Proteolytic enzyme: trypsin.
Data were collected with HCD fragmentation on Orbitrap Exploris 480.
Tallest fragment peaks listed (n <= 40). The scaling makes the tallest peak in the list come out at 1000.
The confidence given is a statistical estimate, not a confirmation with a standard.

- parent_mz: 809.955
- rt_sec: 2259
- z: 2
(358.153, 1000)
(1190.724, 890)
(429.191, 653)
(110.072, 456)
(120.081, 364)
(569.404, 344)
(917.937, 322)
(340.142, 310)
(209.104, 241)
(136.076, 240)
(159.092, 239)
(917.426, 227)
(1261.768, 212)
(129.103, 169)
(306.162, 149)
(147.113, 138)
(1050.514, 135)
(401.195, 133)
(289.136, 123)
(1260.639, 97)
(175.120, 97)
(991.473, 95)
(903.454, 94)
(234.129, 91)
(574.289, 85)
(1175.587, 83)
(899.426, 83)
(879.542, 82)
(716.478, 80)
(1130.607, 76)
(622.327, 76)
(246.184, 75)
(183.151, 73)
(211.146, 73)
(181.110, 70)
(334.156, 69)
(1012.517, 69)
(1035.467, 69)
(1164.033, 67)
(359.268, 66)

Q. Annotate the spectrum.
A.
110.072  immonium H
120.081  immonium F
129.103  y(1)-H2O
136.076  immonium Y
147.113  y(1)
181.110  int. HA-CO
183.151  int. PL-CO
209.104  int. HA
211.146  int. PL
246.184  y(2)
340.142  b(3)-H2O
358.153  b(3)
359.268  y(3)
401.195  a(4)
429.191  b(4)
569.404  y(5)
574.289  b(10)^2
622.327  int. PTIYF
716.478  y(6)
879.542  y(7)
903.454  b(8)
1050.514  b(9)
1190.724  y(10)
1260.639  b(11)
1261.768  y(11)

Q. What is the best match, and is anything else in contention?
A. GYHAPTIYFPLIVK
Reliability: 0.99